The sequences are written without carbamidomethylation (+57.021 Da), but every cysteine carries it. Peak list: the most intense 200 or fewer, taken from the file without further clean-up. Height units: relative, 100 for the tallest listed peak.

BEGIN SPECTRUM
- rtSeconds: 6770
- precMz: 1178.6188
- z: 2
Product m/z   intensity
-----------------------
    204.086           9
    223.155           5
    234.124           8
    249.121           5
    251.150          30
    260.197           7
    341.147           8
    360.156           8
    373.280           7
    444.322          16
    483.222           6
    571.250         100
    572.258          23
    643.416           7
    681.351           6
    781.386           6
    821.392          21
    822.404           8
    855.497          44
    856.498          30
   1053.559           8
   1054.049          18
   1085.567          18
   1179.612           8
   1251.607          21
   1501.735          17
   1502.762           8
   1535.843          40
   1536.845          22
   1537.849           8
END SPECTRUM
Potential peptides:
* LHPGGPFDPLGLANDPDQAALLK [highly likely]
PTMs: none
Molecular formula: C107H166N28O32
Calculated mass: 2355.2223 Da
Matched intensity: 78%
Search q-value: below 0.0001
Order taken from the database: L1-H2, P3-D8, P9-D15, P16-D17, Q18-A19, L22-K23
Assignments:
  223.155 a2
  251.150 b2
  260.197 y2
  341.147 internal PDQ
  360.156 internal PFD
  373.280 y3
  444.322 y4
  483.222 internal PDQAA
  571.250 internal PGGPFD
  572.258 internal PGGPFD isotope
  643.416 y6
  821.392 b8
  855.497 y8
  856.498 y8 isotope
  1053.559 y21++
  1501.735 b15
  1535.843 y15
  1536.845 y15 isotope
  1537.849 y15 2nd isotope

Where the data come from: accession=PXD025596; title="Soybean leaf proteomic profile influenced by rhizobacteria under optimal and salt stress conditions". Sample origin: Glycine max. Sample details: material: leaf; setting: growth chamber, vermiculite; time: 28 days after planting. The enzyme used for digestion was trypsin. MS used: Q Exactive HF.